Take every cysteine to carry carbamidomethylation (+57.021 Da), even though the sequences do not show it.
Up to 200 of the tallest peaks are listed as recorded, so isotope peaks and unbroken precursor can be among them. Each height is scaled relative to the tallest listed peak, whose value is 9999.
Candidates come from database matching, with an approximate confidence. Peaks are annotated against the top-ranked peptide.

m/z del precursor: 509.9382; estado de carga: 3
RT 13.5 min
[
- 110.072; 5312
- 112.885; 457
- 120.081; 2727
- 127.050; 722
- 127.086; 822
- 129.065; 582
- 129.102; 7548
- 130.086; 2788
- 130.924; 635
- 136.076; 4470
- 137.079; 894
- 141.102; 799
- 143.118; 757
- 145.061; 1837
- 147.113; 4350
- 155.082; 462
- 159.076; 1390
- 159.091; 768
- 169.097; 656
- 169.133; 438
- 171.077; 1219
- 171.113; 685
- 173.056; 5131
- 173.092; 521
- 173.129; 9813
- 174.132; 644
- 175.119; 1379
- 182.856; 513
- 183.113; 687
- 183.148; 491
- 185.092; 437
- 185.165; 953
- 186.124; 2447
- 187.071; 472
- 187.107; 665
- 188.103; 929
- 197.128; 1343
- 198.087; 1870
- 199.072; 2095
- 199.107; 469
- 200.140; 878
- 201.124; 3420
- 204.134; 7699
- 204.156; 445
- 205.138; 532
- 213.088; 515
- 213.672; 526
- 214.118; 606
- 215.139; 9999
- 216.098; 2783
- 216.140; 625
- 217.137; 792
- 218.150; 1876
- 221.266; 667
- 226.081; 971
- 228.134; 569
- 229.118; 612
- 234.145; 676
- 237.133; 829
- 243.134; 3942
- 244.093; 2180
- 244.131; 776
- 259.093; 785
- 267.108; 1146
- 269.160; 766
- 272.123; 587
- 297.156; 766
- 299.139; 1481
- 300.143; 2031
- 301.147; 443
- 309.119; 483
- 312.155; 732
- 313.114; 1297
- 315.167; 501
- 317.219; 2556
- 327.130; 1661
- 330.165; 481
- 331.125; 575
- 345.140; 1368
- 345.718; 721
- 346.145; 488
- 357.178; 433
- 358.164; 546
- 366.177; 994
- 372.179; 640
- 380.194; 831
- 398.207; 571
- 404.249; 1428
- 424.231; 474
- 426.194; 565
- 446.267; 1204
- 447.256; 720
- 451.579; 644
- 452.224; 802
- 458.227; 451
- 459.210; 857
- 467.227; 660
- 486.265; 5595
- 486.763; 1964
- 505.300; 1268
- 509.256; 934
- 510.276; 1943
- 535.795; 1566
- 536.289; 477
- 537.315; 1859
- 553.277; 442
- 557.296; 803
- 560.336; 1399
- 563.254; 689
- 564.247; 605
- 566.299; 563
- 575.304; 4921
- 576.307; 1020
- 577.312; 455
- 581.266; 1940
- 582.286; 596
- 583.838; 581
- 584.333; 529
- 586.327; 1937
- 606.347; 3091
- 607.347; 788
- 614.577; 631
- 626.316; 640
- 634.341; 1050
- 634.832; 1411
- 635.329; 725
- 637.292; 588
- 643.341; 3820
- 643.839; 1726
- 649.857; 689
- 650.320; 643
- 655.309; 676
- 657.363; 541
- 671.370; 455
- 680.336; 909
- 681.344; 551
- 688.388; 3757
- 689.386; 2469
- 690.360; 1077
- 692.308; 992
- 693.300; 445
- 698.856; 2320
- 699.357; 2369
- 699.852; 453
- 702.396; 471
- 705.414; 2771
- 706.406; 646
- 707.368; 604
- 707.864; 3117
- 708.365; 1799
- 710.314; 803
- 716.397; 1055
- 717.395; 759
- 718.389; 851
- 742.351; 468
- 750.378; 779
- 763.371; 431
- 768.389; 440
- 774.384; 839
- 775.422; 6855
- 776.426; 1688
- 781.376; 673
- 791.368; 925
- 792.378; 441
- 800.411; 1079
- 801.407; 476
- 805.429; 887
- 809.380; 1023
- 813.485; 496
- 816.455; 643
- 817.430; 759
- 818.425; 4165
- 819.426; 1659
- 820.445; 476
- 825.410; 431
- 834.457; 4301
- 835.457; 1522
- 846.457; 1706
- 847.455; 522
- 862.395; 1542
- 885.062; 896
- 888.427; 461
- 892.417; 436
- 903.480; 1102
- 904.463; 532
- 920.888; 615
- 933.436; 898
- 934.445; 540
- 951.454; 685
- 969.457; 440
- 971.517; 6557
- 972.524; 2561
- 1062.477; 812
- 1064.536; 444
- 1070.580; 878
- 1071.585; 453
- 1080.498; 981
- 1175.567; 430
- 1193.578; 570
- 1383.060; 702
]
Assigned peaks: y1 (147.113); y2 (204.134); y3 (317.219); y4 (404.249); y5 (505.300); y6 (606.347); y7 (705.414); y8 (834.457); y9 (971.517); y9²⁺ (486.265); y10 (1070.580); y10²⁺ (535.795); y12²⁺ (643.341); y13²⁺ (707.864); b2 (243.134); b3 (357.178); b4 (458.227); b5 (557.296); y1-H2O (129.102); y1-NH3 (130.086); y2-H2O (186.124); y2-NH3 (187.107); y7-NH3 (688.388); y8-H2O (816.455); y8-NH3 (817.430); y12-H2O²⁺ (634.341); y12-NH3²⁺ (634.832); y13-H2O²⁺ (698.856); y13-NH3²⁺ (699.357); b11-H2O (1193.578); a2 (215.139); internal-IG-CO (143.118); internal-IG (171.113); internal-TV-CO (173.129); internal-TV-H2O (183.113); internal-NT-CO (188.103); internal-NT-H2O (198.087); internal-TV (201.124); internal-NT (216.098); internal-EN-H2O (226.081); internal-EV (229.118); internal-VH (237.133); internal-EN (244.093); internal-HE (267.108); internal-NTV-H2O (297.156); internal-EVT-H2O (312.155); internal-NTV (315.167); internal-ENT-H2O (327.130); internal-EVT (330.165); internal-ENT (345.140); internal-VHE (366.177); internal-NTVH (452.224); internal-TVHE (467.227); imm. H (110.072); internal-TV-CO iso1 (174.132); y2 iso1 (205.138); a2 iso1 (216.140); internal-ENT iso1 (346.145); y9²⁺ iso1 (486.763); y6 iso1 (607.347); y12-NH3²⁺ iso1 (635.329); y12²⁺ iso1 (643.839); y7-NH3 iso1 (689.386); y13²⁺ iso1 (708.365); y8 iso1 (835.457); y9 iso1 (972.524); y10 iso1 (1071.585)
Best candidate: LENTVHEVTTSIGK
Estimated confidence: almost certain
Modified residues: none
Elemental formula: C65H110N18O24
Intensity explained: 53%
Bonds covered: 13 of 13
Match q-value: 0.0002
Organism: Saccharomyces cerevisiae
Observed mass: 1526.793 Da
Peptide ends: one end was not made by the enzyme
Order taken from the database: none

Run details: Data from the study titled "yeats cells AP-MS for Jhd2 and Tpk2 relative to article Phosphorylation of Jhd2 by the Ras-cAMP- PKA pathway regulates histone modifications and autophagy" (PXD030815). Derived from Saccharomyces cerevisiae. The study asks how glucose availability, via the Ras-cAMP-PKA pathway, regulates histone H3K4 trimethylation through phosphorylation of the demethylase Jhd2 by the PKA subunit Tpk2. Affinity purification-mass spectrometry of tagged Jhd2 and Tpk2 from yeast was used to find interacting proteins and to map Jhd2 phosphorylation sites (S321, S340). Yeast grown in YPD to OD600 1.0; bead-beater lysis; anti-FLAG or IgG bead pull-down of tagged bait; on-bead reduction, alkylation, trypsin digestion; C18 desalting; nanoLC (PepMap C18, 70 min gradient) on Q Exactive HF, DDA; Proteome Discoverer search with phosphosites. Sample details: material: affinity-purified protein complexes from cell lysate; medium: YPD rich medium; time: grown to OD600 1.0; extract: anti-FLAG or IgG bead affinity purification, on-bead trypsin digest. Digestion of the proteins employed trypsin. Fragmentation by HCD; spectra measured on Q Exactive HF.